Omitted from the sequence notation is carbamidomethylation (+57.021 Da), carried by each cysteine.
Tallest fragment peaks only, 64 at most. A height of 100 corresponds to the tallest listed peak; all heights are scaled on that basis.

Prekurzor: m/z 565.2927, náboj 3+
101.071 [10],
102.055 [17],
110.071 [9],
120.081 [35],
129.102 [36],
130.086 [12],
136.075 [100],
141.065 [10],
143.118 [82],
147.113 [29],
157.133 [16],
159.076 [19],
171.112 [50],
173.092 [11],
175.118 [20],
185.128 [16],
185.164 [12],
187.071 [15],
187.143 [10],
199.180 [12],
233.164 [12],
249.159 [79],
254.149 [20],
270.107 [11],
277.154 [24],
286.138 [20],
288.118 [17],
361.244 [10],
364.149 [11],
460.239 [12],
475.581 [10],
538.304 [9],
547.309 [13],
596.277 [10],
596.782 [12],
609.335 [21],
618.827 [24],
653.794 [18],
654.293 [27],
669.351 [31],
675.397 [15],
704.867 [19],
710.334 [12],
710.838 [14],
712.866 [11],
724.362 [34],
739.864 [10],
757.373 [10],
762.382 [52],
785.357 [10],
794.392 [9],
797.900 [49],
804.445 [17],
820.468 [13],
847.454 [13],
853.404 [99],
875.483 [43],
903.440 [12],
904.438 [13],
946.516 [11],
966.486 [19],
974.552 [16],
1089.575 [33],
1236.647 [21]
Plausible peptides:
  VADATFDVAEKADTLK: confident
Elemental formula: C74H120N18O27 | Precursor mass error: -0.4 ppm | Explained intensity: 45% | Cleavages seen: 13 of 15 | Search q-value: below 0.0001 | Stretches of unproven order: A12-D13, T14-L15
Ion assignments:
ion	m/z
immonium E	102.055
immonium F	120.081
y1-H2O	129.102
y1-NH3	130.086
a2	143.118
y1	147.113
b2	171.112
int DAT-H2O	270.107
b3	286.138
int DAT	288.118
y3	361.244
int TFD	364.149
y5	547.309
y11^2	618.827
y12^2	669.351
y6	675.397
y13^2	704.867
y14^2	762.382
y15^2	797.900
y7	804.445
y8	875.483
y9	974.552
y10	1089.575
y11	1236.647
Apparently also in the isolation window: YLEDASYLR, 2+, precursor 565.28. Ions: y1 175.118, b2 277.154, y5 609.335, y6 724.362, y7 853.404, y8 966.486

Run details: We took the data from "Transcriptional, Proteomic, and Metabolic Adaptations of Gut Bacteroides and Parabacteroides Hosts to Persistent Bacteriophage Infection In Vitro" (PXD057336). Enzyme used for proteolysis: trypsin. Mass spectrometer Orbitrap Exploris 480, fragmentation HCD.